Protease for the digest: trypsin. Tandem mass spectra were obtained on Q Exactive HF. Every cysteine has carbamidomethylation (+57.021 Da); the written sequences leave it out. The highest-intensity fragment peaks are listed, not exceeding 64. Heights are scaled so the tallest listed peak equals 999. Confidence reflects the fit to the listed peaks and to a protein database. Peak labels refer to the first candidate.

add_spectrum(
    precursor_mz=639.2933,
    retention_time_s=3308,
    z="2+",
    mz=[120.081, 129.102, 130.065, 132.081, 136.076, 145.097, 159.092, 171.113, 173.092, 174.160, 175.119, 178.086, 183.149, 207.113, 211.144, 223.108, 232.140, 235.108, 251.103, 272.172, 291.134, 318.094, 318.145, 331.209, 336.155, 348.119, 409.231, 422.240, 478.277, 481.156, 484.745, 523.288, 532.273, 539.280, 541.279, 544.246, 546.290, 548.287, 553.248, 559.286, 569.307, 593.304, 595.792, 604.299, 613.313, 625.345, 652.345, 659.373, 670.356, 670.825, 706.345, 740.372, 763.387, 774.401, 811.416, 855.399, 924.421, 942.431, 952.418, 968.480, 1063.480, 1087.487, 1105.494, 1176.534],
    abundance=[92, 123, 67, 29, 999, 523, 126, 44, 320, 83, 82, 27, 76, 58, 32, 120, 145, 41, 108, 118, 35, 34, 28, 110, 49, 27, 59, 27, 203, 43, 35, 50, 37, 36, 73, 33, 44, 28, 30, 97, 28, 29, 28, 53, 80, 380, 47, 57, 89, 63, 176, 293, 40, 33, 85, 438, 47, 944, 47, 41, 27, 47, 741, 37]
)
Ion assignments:
ion	m/z
y1	175.12
y2	232.14
y3	331.21
y4	478.28
y5	625.35
y6	740.37
y7	855.40
y8	942.43
y9	1105.49
y9²⁺	553.25
y10	1176.53
b2	173.09
b3	336.16
y8-H2O	924.42
y9-H2O	1087.49
y9-H2O²⁺	544.25
b3-H2O	318.15
a2	145.10
AY-CO internal	207.11
YS-CO internal	223.11
AY internal	235.11
YS internal	251.10
SDD internal	318.09
YSDD internal	481.16
immonium F	120.08
immonium Y	136.08
Peptide matches: {"TAYSDDFFVGR": "very strong, 99%"}
Modified residues: none
Precursor mass error: -0.3 ppm
Share of listed intensity explained: 73%
Bonds covered: 10 of 10
Observed mass: 1276.572 Da
Termini: one end was not made by the enzyme